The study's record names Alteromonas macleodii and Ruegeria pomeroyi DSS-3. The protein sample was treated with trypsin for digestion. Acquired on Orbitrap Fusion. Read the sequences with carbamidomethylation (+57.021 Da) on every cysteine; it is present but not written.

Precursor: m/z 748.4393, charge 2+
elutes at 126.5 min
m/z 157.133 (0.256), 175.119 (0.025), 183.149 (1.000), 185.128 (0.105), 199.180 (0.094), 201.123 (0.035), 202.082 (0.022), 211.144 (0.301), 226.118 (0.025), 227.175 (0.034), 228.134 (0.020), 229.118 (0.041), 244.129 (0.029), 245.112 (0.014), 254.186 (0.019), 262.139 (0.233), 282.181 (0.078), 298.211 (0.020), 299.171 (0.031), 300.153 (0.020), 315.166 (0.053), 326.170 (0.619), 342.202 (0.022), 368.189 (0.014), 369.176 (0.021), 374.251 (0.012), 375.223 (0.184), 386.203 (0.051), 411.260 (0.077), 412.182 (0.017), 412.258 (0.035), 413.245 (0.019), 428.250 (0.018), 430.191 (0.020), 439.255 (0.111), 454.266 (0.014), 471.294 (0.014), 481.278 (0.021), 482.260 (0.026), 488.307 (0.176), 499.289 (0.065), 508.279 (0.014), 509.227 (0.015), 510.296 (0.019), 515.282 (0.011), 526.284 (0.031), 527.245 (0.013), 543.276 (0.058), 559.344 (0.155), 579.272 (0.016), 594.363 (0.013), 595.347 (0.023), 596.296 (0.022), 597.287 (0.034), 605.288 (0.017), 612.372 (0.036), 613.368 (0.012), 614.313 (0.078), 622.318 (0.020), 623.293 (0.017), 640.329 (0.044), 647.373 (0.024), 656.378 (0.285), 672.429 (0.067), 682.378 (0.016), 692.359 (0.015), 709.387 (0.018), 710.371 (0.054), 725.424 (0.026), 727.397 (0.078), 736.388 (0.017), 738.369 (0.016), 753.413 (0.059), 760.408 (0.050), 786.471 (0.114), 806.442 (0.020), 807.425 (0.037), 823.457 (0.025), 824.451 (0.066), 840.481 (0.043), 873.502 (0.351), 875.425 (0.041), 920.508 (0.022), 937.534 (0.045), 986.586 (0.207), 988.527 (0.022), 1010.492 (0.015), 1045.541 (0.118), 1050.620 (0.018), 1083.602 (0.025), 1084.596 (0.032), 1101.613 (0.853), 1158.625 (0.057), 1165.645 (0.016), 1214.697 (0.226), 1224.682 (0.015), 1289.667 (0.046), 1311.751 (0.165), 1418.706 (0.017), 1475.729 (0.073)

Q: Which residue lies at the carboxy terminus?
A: Lysine, i.e. K.

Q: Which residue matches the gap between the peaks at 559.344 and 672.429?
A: The gap amounts to 113.085; the matching residue is leucine or isoleucine (L/I) at residue mass 113.084.

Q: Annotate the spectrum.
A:
262.14 → y2
375.22 → y3
488.31 → y4
559.34 → y5
672.43 → y6
786.47 → y7
873.50 → y8
986.59 → y9
1101.61 → y10
1214.70 → y11
1311.75 → y12
656.38 → y12++
185.13 → b2
282.18 → b3
510.30 → b5
824.45 → b8
937.53 → b9
244.13 → y2-H2O
245.11 → y2-NH3
428.25 → y8-H2O++
1083.60 → y10-H2O
1084.60 → y10-NH3
647.37 → y12-H2O++
806.44 → b8-H2O
807.43 → b8-NH3
920.51 → b9-NH3
157.13 → a2
254.19 → a3
183.15 → int(LP-CO)
201.12 → int(LS)
202.08 → int(SN)
211.14 → int(LP)
228.13 → int(NL)
229.12 → int(ID)
298.21 → int(LAL)
299.17 → int(NLA)
315.17 → int(LSN)
326.17 → int(PID)
342.20 → int(IDL)
386.20 → int(SNLA)
412.26 → int(NLAL)
430.19 → int(DLSN)
439.26 → int(LPID)
526.28 → int(PIDLS)
640.33 → int(PIDLSN)

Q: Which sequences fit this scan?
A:
- ALPIDLSNLALLDK	secure
Likely also present: ILGSEGTLGEMLGLDAEWAKR/3 at m/z 749.39, with y1 175.12, b2 227.18, y3 374.25, y6 760.41, y9 1045.54, y10 1158.63, y11 1289.67, y12 1418.71, y13 1475.73